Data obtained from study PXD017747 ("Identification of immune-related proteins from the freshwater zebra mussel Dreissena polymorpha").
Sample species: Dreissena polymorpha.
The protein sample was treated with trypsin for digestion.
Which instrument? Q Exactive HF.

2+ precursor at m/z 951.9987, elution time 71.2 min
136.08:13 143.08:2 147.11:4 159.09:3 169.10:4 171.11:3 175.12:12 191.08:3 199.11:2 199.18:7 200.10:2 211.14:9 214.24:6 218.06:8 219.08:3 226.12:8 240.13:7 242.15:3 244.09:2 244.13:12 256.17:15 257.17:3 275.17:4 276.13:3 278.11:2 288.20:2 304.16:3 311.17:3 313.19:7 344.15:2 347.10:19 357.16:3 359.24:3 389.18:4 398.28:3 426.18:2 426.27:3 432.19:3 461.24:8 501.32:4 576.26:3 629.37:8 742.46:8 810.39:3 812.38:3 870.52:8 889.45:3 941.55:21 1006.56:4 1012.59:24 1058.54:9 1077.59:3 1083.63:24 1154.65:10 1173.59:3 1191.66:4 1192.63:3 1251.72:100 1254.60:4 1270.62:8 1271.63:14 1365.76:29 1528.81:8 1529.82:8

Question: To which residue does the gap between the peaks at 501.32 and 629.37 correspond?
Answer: The interval measures 128.05 and matches glutamine (Q), residue mass 128.06.

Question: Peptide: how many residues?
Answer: Its length is 19 residues.

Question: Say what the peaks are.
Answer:
y1 +R 175.12
y2 +L 288.20
y3 +A 359.24
y5 +AA 501.32
y6 +Q 629.37
y7 +L 742.46
y8 +Q 870.52
y9 +A 941.55
y10 +A 1012.59
y11 +A 1083.63
y13 +PA 1251.72
y14 +N 1365.76
y15 +Y 1528.81
b3 +GVS 244.13
b3-H2O 226.12
b4-H2O 357.16
internal-AA 143.08
internal-PA 169.10
internal-SM-CO 191.08
internal-AQ 200.10
internal-SM 219.08
internal-PAA 240.13
internal-QL 242.15
internal-AAL 256.17
internal-YN 278.11
internal-PAAA 311.17
internal-AQL 313.19
Imm-Y 136.08
y15 isotope 1529.82

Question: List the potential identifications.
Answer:
1) GVSMYNPAAAAQLQAAALR 99%

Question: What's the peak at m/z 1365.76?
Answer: m/z 1365.76: y14, the last 14 residues (NPAAAAQLQAAALR), charge 1+.

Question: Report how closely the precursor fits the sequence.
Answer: Calculated m/z: 951.9964; error: +2.5 ppm.